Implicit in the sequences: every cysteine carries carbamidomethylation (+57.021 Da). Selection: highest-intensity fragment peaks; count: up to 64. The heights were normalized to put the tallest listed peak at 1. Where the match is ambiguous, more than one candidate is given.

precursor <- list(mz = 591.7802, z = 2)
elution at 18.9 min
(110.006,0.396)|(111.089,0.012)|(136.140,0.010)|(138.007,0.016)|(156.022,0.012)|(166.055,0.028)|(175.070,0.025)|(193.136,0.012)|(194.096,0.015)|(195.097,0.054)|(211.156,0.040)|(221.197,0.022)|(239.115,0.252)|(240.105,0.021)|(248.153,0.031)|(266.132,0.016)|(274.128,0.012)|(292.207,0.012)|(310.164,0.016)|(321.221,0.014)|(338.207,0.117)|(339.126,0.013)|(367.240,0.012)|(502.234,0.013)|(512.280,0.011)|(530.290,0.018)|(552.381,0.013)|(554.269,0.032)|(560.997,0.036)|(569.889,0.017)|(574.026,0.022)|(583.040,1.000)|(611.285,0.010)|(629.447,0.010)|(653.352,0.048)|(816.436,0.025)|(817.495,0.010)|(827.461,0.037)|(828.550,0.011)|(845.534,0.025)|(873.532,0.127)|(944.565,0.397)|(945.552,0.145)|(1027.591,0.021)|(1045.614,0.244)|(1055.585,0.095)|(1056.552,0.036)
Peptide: HTAGYVSEYR (toss-up)
Observed mass: 1181.546 Da
Ions assigned:
- b2, 239.115
- b6-H2O, 611.285

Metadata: Experimental condition: run type: standard. Note that fragmentation was by HCD. These are synthetic peptides, not a digest.